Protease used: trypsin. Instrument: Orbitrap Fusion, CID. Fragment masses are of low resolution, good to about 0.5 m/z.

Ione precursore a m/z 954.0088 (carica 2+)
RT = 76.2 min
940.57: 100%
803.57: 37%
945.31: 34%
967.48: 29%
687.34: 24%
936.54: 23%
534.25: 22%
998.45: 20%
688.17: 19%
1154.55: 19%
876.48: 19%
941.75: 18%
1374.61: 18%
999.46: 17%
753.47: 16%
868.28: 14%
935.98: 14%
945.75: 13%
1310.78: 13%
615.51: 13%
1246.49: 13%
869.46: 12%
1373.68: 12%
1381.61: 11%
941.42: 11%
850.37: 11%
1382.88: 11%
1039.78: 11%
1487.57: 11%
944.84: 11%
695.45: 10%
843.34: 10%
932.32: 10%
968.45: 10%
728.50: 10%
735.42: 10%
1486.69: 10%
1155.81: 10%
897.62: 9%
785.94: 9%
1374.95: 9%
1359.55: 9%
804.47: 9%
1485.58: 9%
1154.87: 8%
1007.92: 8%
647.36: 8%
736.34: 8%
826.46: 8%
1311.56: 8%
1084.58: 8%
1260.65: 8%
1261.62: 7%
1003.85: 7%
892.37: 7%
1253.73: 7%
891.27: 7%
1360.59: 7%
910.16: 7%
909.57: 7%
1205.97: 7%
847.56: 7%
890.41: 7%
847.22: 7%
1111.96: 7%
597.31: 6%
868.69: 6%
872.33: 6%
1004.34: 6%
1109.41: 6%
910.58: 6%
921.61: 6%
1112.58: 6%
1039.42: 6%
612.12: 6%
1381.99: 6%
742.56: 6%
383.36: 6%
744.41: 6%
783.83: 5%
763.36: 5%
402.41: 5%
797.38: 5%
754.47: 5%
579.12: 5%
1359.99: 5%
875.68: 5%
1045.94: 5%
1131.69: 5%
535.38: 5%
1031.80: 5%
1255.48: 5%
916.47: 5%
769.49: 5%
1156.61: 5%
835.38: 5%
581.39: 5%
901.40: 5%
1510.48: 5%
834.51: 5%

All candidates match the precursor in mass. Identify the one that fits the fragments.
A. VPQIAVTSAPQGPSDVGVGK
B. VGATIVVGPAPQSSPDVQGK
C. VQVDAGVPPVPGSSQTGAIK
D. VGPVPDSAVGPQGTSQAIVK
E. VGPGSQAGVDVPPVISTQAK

Answer E: VGPGSQAGVDVPPVISTQAK.

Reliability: 0.99
Annotated peaks:
940.57,y(9)
945.31,precursor-H2O++
967.48,b(11)
534.25,y(5)
1154.55,y(11)
753.47,b(9)
868.28,b(10)
1310.78,y(13)
1373.68,b(15)
1381.61,y(14)
941.42,y(9) iso1
850.37,b(10)-H2O
1039.78,y(10)
843.34,y(8)
968.45,b(11) iso1
735.42,b(9)-H2O
647.36,y(6)
826.46,y(8)-NH3
1260.65,b(14)
1261.62,b(14) iso1
1253.73,y(12)
597.31,b(7)
754.47,b(9) iso1
579.12,b(7)-H2O
535.38,y(5) iso1